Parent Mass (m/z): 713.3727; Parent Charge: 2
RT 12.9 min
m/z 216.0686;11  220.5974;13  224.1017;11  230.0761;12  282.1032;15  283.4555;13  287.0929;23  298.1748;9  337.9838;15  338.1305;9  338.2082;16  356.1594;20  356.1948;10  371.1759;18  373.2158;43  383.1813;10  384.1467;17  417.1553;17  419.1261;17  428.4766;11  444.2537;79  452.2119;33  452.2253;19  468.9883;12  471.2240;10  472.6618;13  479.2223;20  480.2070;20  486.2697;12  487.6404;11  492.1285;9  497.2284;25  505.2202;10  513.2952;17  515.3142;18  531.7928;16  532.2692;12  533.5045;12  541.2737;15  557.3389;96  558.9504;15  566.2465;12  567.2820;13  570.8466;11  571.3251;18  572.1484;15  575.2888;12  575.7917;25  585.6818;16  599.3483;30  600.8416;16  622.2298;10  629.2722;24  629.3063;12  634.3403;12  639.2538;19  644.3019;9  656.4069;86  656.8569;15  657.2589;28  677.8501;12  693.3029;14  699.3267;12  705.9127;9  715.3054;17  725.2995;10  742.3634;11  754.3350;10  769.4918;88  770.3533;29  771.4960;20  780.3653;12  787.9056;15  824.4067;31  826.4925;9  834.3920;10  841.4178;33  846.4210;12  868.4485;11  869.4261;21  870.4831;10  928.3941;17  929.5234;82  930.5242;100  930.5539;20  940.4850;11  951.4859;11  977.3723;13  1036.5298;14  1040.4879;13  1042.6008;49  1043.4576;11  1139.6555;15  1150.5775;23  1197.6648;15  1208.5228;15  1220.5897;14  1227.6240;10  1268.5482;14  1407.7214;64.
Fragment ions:
b2: 230.0761
b3: 287.0929
y3-NH3: 356.1948
PIC(cam) internal: 371.1759
y3: 373.2158
b4: 384.1467
y4: 444.2537
b5-H2O: 479.2223
IC(cam)LV internal: 486.2697
b5: 497.2284
y9-NH3^2: 513.2952
y5: 557.3389
a6: 629.2722
b6-H2O: 639.2538
y6: 656.4069
b6: 657.2589
y7: 769.4918
b7: 770.3533
a8: 841.4178
b8: 869.4261
y8: 929.5234
y9: 1042.6008
y10: 1139.6555
b11: 1150.5775
Proposed sequence: (cam)-GDGPIC(cam)LVLAPTR, probability 0.70; something unlisted, probability 0.30

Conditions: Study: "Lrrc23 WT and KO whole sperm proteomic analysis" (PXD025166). Sample: Mus musculus. Sample conditions: material: sperm; genotype: Lrrc23 knockout; extract: urea lysate, trypsin digest. The digest was prepared with trypsin. Instrument for these spectra: timsTOF Pro.